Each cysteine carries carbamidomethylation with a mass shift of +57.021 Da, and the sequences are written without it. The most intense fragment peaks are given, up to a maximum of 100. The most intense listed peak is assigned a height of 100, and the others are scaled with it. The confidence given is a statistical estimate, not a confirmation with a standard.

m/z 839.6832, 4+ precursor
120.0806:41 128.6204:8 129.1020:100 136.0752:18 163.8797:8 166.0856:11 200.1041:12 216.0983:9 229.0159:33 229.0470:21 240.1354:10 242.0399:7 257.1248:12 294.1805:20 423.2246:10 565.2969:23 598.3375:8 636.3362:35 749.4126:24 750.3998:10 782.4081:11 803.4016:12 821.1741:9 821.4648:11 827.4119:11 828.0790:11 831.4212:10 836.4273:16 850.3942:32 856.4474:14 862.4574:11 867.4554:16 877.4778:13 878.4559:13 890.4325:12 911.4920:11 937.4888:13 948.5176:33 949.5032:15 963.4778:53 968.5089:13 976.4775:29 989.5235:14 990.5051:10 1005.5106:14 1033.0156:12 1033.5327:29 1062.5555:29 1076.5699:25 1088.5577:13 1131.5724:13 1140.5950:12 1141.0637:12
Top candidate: KSPASDTYIVFGEAKIEDLSQQAQLAAAEKF
Confidence in the match: 90%
Close rivals: none
PTMs: none
Formula: C150H235N37O50
Monoisotopic mass: 3354.6984 Da
Bonds covered: 14 of 30
Source protein: Nascent polypeptide-associated complex subunit alpha (NACA, Q13765)
Protein's organism: Homo sapiens
Stretches of unproven order: K1-Y8, F11-D18, S20-Q21
Interpreted peaks: 120.08 immonium F; 136.08 immonium Y; 166.09 y1+; 200.10 int(QA); 216.10 int(SQ); 257.12 int(QQ); 294.18 y2+; 423.22 y3+; 565.30 y5+; 636.34 y6+; 749.41 y7+; 803.40 b22+++; 850.39 b8+; 877.48 y8+; 948.52 y9+; 963.48 b9+; 976.48 b18++; 1033.02 b19++; 1062.56 b10+; 1076.57 y10+; 1131.57 b21-H2O++

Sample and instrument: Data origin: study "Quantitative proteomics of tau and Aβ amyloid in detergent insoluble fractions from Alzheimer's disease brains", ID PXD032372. The sample analysed here came from Homo sapiens. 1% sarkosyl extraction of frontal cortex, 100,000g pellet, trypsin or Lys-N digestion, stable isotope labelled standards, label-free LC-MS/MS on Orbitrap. Conditions of this sample: material: frontal cortex; clinical group: Alzheimer's disease. Protein digestion was performed with Lys-N. Spectra from Orbitrap Eclipse, fragmentation method HCD.